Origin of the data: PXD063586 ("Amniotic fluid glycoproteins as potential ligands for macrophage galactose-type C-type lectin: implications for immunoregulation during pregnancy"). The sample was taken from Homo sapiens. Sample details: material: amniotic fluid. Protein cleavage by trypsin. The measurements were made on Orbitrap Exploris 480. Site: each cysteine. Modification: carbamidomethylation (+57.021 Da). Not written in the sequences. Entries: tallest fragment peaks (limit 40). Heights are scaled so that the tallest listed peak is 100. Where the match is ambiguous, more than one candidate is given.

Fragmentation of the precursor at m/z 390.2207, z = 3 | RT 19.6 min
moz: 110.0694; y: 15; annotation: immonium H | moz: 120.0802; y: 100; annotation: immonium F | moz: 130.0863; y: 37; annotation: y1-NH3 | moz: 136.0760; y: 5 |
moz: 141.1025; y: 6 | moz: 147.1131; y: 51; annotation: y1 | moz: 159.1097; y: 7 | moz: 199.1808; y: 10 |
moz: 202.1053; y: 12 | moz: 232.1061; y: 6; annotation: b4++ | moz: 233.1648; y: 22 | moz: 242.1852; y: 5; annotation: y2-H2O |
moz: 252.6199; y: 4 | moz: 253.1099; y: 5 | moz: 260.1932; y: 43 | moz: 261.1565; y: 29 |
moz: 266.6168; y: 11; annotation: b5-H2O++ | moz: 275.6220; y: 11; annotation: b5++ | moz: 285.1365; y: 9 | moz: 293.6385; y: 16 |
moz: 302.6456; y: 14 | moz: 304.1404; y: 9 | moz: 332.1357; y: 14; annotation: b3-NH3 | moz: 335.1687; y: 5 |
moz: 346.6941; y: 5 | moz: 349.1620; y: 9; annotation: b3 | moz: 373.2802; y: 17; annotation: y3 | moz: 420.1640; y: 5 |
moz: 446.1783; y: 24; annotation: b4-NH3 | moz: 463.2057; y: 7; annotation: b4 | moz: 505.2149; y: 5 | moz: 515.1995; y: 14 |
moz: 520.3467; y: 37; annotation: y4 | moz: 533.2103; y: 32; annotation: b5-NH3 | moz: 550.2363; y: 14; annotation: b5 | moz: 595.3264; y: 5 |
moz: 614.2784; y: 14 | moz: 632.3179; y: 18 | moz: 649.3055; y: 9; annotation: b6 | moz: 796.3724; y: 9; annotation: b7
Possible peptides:
1. (+26.02)-QGHNSVFLIK (85%)
PTMs: an acetaldehyde adduct on the N-terminus | Share of listed intensity explained: 61% | Backbone bonds with an ion: 6 of 9 | Measured neutral mass: 1167.640 Da